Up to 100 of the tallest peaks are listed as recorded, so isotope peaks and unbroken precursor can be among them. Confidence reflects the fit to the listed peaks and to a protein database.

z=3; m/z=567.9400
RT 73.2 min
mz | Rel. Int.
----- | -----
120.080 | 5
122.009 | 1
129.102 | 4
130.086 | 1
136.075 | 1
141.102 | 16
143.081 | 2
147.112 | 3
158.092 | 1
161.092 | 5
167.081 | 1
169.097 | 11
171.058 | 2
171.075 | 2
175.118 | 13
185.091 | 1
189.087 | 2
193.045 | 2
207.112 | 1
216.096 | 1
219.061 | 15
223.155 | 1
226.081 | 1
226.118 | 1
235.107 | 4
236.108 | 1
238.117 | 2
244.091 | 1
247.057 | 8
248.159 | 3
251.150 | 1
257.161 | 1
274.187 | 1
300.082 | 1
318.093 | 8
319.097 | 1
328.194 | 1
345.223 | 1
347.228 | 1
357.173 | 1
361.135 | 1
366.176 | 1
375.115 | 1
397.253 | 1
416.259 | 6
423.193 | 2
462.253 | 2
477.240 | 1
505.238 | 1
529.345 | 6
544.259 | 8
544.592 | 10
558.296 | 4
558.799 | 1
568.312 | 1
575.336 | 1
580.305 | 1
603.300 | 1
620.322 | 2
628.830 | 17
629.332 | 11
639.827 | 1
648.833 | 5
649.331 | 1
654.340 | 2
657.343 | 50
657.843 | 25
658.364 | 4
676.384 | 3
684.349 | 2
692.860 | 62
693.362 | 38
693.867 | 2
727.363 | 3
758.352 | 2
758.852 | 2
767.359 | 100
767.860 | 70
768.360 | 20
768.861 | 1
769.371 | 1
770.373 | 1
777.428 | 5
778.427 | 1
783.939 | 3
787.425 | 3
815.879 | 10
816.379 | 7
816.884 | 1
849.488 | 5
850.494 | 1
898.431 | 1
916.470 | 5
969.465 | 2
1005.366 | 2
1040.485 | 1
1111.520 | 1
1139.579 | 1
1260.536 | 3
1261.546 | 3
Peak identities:
- 175.118: y1 +R
- 274.187: y2 +V
- 345.223: y3 +A
- 416.259: y4 +A
- 529.345: y5 +L
- 787.425: y7 +EE
- 916.470: y8 +E
- 580.305: y10^2+ +SR
- 628.830: y11^2+ +P
- 657.343: y12^2+ +G
- 692.860: y13^2+ +A
- 767.359: y14^2+ +C(mmts)
- 815.879: y15^2+ +P
- 544.259: y15^3+
- 169.097: b2 +AP
- 318.093: b3 +C(mmts)
- 158.092: y1-NH3
- 257.161: y2-NH3
- 328.194: y3-NH3
- 620.322: y11-NH3^2+
- 648.833: y12-NH3^2+
- 684.349: y13-NH3^2+
- 758.352: y14-H2O^2+
- 300.082: b3-H2O
- 141.102: a2
- 143.081: internal AA
- 167.081: internal PS-H2O
- 185.091: internal PS
- 219.061: internal PC(mmts)-CO
- 226.118: internal AGP
- 247.057: internal PC(mmts)
- 375.115: internal PC(mmts)AG
- 319.097: b3 M+1
- 544.592: y15^3+ M+1
- 629.332: y11^2+ M+1
- 649.331: y12-NH3^2+ M+1
- 657.843: y12^2+ M+1
- 693.362: y13^2+ M+1
- 693.867: y13^2+ M+2
- 758.852: y14-H2O^2+ M+1
- 767.860: y14^2+ M+1
- 768.360: y14^2+ M+2
- 768.861: y14^2+ M+3
- 816.379: y15^2+ M+1
- 816.884: y15^2+ M+2
Proposed sequence: APC(mmts)AGPSREEELAAVR (confidence 0.99)
Modifications: methylthio (MMTS) blocking on C3 | Formula: C69H116N22O24S2 | Monoisotopic mass: 1700.7974 Da | Precursor mass error: +0.4 ppm | Taxon: Homo sapiens | Precursor neutral mass: 1700.798 Da

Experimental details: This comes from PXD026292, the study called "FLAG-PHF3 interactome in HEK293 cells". Origin (species): Homo sapiens. Experimental condition: strain: HEK293T; material: cells (anti-FLAG immunoprecipitate); time: 48 h after transfection; extract: glycine eluate, trypsin digest. Proteolytic enzyme: trypsin. For these measurements the instrument was Q Exactive and fragmentation was done by HCD.